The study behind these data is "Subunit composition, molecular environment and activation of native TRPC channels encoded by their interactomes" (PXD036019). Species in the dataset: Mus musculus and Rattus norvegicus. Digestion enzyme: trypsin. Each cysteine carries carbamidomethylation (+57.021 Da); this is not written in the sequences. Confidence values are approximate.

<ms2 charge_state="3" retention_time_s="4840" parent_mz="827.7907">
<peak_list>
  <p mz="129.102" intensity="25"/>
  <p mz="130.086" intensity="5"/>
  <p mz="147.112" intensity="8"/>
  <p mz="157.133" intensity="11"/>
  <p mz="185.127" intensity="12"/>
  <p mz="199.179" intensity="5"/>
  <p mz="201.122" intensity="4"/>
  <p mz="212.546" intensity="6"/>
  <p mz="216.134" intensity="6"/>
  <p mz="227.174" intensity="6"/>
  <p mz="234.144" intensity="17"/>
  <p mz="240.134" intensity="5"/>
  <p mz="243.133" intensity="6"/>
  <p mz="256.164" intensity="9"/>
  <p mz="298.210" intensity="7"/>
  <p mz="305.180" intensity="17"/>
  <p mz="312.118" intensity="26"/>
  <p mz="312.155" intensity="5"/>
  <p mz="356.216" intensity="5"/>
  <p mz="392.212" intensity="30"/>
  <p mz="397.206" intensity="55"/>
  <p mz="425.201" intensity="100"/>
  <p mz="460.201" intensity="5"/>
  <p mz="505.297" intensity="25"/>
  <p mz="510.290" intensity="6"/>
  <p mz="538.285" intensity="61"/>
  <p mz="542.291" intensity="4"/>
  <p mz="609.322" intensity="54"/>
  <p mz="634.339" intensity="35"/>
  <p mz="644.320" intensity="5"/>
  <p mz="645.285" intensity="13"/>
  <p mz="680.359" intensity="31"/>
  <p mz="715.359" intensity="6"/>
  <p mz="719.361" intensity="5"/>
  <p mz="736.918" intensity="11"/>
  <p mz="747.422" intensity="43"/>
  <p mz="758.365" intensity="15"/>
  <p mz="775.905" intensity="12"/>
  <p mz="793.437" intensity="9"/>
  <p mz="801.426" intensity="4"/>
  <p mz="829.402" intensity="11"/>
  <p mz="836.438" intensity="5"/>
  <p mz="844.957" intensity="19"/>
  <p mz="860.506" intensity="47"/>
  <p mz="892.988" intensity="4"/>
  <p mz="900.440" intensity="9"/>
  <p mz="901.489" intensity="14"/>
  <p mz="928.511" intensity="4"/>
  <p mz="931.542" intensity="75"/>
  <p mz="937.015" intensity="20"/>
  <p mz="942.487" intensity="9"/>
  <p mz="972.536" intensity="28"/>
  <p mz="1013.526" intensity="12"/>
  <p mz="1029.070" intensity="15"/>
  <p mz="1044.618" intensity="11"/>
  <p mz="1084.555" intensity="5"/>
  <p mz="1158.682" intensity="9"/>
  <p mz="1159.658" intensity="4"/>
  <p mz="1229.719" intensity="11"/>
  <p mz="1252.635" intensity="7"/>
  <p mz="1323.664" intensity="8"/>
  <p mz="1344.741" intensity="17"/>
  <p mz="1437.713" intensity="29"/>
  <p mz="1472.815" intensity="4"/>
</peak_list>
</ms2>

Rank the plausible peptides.
[-17.0265]-QEALLAAISEKDANIALLELSASK [90%]

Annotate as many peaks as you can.
b4 425.201
y9 931.542
b5 538.285
a4 397.206
b6 609.322
y8 860.506
y7 747.422
y6 634.339
b7 680.359
y4 392.212
b14 1437.713
y19(2+) 972.536
b3 312.118
y5 505.297
y1-18 129.102
y18(2+) 937.015
y16(2+) 844.957
y3 305.180
y2 234.144
y13 1344.741
y20(2+) 1029.070
y17(2+) 901.489
int(AL) 185.127
b15(2+) 775.905
int(AL-28) 157.133
y10 1044.618
y12 1229.719
y14(2+) 736.918
y11 1158.682
b8 793.437
int(LAA) 256.164
b13 1323.664
y1 147.112
int(ALL) 298.210
b12 1252.635
a5 510.290
int(LL) 227.174
int(LE) 243.133
y2-18 216.134
int(LLE) 356.216
y1-17 130.086
int(LL-28) 199.179
b14(2+) 719.361
int(SEKD) 460.201
y16-17(2+) 836.438
y14 1472.815
int(IS) 201.122
y18-17(2+) 928.511
y17-17(2+) 892.988
y15(2+) 801.426